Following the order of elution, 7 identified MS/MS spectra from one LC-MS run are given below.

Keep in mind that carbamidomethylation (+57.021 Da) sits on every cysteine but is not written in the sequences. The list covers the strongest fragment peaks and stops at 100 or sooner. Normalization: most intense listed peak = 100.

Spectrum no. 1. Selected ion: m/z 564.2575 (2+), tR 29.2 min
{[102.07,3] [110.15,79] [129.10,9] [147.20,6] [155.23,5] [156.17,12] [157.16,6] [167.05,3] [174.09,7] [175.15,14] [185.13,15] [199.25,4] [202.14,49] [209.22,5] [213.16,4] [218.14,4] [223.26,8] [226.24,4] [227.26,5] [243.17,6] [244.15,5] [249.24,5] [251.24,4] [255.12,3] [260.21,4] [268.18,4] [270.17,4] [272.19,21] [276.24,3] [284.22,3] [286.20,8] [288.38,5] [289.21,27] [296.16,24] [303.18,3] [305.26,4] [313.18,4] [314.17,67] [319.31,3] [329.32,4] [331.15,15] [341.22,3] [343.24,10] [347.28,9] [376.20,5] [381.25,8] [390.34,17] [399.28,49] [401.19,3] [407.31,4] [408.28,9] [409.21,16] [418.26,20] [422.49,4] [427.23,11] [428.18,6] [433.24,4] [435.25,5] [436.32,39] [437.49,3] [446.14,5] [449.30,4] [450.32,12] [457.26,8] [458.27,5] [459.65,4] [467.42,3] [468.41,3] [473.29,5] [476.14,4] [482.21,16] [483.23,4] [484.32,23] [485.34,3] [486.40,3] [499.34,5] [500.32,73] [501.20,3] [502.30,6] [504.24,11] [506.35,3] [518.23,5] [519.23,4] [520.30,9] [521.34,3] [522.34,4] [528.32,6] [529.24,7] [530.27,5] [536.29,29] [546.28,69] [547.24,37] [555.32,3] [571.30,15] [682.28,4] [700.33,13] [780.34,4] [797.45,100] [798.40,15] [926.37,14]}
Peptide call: SNEPENNAPR (near certain, 99%)
Assignments:
797.45 → y7
314.17 → b3-17
202.14 → b2
399.28 → y7^2
272.19 → y2
390.34 → y7-18^2
331.15 → b3
185.13 → b2-17
571.30 → y5
798.40 → y7+i
926.37 → y8
175.15 → y1
700.33 → y6
343.24 → y3
286.20 → y5^2
457.26 → y4
174.09 → a2
780.34 → y7-17
313.18 → b3-18
255.12 → y2-17
303.18 → a3

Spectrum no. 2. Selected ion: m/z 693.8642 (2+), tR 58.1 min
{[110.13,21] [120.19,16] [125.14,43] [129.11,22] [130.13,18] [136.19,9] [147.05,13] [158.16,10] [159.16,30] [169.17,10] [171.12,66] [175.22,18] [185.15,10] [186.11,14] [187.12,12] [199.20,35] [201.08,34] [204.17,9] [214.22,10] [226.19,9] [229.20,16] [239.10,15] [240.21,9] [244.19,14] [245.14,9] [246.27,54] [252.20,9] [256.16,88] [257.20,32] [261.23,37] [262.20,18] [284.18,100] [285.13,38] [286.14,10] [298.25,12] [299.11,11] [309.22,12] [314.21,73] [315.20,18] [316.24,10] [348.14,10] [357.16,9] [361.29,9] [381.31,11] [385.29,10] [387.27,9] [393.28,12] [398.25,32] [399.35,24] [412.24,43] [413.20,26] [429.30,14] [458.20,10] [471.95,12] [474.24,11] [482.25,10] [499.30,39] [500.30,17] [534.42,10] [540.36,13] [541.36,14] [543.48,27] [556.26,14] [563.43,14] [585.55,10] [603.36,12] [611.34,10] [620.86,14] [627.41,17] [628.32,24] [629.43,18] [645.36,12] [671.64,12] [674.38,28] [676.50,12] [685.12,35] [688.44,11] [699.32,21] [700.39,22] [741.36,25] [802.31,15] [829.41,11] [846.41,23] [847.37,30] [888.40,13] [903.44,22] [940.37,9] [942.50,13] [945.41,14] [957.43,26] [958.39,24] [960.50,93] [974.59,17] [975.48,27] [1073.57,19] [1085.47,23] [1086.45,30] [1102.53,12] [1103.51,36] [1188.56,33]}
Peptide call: VVDIGTQAELDAR (near certain, 99%)
Assignments:
960.50 → y9
314.21 → b3
171.12 → a2
246.27 → y2
685.12 → p-18^2
199.20 → b2
1188.56 → y11
674.38 → y6
903.44 → y8
1073.57 → y10
175.22 → y1
229.20 → y2-17
802.31 → y7
942.50 → y9-18
603.36 → y5
474.24 → y4
158.16 → y1-17
361.29 → y3

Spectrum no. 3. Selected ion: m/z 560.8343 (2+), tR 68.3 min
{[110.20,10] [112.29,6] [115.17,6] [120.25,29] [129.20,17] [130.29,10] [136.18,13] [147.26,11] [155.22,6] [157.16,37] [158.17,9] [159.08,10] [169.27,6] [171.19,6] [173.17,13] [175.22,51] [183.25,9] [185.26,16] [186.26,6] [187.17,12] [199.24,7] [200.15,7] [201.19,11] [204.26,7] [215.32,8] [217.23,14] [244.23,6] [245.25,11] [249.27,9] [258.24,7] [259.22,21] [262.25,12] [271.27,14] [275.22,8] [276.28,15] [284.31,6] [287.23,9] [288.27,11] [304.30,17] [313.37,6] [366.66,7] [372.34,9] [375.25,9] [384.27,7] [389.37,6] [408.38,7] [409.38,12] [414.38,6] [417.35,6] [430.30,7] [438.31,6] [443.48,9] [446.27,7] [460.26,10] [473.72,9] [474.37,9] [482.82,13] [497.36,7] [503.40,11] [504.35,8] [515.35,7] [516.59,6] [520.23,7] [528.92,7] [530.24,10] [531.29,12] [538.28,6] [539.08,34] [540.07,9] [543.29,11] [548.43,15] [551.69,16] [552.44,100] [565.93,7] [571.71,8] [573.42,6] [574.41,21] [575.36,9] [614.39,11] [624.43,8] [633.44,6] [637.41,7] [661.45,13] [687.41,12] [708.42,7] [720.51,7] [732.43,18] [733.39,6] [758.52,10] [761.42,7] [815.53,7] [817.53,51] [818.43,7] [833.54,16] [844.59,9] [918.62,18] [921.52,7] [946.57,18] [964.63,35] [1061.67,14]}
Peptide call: RFPFLATLR (near certain, 99%)
Assignments:
175.22 → y1
817.53 → y7
157.16 → y1-18
964.63 → y8
120.25 → immonium F
732.43 → b6
918.62 → a8
946.57 → b8
129.20 → a1
304.30 → b2
833.54 → b7
276.28 → a2
548.43 → b4
271.27 → y2-17
661.45 → b5
482.82 → y8^2
409.38 → y7^2
531.29 → b4-17
288.27 → y2
460.26 → y4
287.23 → b2-17
818.43 → y7+i
720.51 → y6
384.27 → b3-17
815.53 → b7-18
389.37 → y3
573.42 → y5
733.39 → b6+i
633.44 → a5

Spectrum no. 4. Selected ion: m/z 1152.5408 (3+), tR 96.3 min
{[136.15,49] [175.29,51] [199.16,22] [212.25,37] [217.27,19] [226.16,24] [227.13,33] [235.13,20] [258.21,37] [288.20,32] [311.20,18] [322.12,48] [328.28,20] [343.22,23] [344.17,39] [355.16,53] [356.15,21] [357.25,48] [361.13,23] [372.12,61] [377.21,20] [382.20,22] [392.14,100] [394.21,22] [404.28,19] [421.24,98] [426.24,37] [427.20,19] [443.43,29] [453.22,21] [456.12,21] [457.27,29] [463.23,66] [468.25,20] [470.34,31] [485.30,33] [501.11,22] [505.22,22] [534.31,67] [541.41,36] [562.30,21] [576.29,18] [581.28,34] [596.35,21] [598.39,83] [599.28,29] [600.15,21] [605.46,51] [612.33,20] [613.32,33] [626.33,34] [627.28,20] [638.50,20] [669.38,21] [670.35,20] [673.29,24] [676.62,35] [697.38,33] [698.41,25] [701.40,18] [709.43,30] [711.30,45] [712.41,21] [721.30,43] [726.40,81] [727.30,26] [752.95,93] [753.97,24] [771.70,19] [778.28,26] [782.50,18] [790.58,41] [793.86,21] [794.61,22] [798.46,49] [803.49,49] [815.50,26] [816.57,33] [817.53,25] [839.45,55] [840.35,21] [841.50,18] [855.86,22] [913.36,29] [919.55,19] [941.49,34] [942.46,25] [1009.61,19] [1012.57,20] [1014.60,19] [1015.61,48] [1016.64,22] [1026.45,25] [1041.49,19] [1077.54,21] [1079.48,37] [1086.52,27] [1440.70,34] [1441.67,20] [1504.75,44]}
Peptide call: GAPNCLLLSDLPFM(+15.99)AYATPEQACENAAIVM(+15.99)R (near certain, 98%)
Assignments:
421.24 → y3
752.95 → y13^2
726.40 → b7
534.31 → y4
839.45 → b8
175.29 → y1
605.46 → y5
803.49 → y14^2
136.15 → immonium Y
322.12 → y2
1504.75 → y13
790.58 → y7
1079.48 → y9
613.32 → b6
727.30 → b7+i
226.16 → b3
840.35 → b8+i
596.35 → b6-17
1041.49 → b10
919.55 → y8

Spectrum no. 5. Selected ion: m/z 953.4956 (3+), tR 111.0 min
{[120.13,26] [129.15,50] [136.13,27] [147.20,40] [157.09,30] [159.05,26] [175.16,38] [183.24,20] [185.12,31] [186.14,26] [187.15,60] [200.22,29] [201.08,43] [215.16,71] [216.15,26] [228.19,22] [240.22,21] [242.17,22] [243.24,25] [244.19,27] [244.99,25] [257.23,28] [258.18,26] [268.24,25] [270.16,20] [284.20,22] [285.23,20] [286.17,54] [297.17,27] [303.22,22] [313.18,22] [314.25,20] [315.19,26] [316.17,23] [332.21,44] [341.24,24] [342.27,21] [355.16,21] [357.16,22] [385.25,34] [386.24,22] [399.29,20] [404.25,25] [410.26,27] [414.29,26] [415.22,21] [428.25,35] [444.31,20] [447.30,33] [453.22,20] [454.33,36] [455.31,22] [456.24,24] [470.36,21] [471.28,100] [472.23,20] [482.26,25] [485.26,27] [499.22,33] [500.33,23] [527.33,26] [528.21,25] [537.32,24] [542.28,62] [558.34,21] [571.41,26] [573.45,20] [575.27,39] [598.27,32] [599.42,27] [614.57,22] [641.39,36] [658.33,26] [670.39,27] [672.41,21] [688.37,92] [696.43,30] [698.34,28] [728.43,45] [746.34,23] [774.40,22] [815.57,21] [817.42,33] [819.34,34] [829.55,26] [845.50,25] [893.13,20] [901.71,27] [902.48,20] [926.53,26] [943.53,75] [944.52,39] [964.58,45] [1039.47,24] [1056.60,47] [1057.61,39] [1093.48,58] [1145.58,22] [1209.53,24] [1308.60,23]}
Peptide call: APTDLSLM(+15.99)VLGNM(+15.99)VTNLINTSVAPAQR (near certain, 99%)
Assignments:
471.28 → y4
688.37 → b13^2
943.53 → y9
542.28 → y5
1056.60 → y10
728.43 → y7
175.16 → y1
641.39 → y6
385.25 → b4
157.09 → y1-18
698.34 → b7
901.71 → y17^2
670.39 → a7
829.55 → y8
926.53 → b9-18 or y9-17
845.50 → b8 or b16^2
303.22 → y2
242.17 → a3
357.16 → a4 or y3-17
472.23 → y4+i
270.16 → b3

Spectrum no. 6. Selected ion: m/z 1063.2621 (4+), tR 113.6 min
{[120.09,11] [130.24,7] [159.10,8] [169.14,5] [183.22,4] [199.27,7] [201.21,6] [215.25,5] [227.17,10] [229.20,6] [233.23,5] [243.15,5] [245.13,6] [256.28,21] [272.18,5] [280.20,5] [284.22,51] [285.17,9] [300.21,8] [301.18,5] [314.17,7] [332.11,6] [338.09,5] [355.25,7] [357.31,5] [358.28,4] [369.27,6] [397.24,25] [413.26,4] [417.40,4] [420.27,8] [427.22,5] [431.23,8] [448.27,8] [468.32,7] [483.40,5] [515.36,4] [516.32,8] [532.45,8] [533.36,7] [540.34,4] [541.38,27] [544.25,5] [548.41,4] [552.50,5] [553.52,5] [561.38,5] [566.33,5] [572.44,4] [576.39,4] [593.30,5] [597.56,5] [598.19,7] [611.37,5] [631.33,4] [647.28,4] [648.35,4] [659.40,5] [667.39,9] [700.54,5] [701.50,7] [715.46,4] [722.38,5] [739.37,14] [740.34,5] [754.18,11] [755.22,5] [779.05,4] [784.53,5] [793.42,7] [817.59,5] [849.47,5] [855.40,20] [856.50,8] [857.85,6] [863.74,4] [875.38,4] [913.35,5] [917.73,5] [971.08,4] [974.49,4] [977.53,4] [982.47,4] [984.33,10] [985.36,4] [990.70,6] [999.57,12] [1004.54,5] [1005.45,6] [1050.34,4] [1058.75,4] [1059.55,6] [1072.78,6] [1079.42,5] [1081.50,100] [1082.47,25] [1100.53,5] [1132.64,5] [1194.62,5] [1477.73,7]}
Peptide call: LGNYLSEQNISHDLLQDGFLDESLAPWLPETSTNNYR (near certain, 99%)
Assignments:
1081.50 → y9
541.38 → y9^2
1082.47 → y9+i
855.40 → y7
739.37 → y12^2
999.57 → b18^2
120.09 → immonium F
754.18 → y6
984.33 → y8
667.39 → y5
420.27 → a4
431.23 → b4-17
448.27 → b4
159.10 → immonium W
856.50 → y7+i
1477.73 → y12
561.38 → b5
755.22 → y6+i
1194.62 → y10
544.25 → b5-17
849.47 → b15^2
566.33 → y4
1132.64 → b10
338.09 → y2
631.33 → b6-17
985.36 → y8+i

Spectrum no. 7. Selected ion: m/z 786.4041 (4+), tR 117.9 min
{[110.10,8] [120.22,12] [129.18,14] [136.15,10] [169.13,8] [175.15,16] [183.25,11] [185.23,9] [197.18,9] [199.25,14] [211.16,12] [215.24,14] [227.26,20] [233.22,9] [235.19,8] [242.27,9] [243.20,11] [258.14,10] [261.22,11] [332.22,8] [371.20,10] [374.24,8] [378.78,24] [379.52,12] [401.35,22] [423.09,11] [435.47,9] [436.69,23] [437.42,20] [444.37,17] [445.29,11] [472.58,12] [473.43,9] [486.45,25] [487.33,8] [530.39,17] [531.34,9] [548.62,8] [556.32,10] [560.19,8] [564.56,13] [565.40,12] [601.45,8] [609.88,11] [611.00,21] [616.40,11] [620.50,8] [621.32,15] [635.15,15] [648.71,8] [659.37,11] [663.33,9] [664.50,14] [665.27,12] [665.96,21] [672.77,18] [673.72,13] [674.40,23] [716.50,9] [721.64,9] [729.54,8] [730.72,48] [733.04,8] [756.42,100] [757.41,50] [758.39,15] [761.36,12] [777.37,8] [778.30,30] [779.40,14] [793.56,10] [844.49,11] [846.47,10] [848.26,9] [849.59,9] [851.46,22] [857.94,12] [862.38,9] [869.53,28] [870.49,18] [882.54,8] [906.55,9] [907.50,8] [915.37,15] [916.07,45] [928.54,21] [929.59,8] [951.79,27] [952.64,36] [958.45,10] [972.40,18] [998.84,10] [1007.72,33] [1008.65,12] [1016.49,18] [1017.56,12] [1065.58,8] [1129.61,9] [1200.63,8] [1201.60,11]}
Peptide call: DPHHYQPGQGTQLLQEIALM(+15.99)LPELLER (near certain, 99%)
Assignments:
756.42 → y6
757.41 → y6+i
730.72 → b13^2
1007.72 → b18^2
778.30 → b6
869.53 → y7
870.49 → y7+i
1016.49 → y8
530.39 → y4
175.15 → y1
915.37 → b8-17 or b16^2
779.40 → b6+i
1017.56 → y8+i
659.37 → y5
609.88 → b11^2
136.15 → immonium Y
1129.61 → y9
1200.63 → y10
110.10 → immonium H

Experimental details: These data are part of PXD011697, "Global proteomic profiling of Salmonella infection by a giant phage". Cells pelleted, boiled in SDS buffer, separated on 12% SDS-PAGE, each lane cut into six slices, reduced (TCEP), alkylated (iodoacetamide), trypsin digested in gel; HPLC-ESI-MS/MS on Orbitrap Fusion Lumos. Sample conditions: organism: Salmonella enterica serovar Typhimurium; material: cells; medium: M9CA medium with glucose. Digest: trypsin. Note that the instrument was Orbitrap Fusion Lumos. Low-resolution MS/MS; allow 0.5 m/z on fragment masses.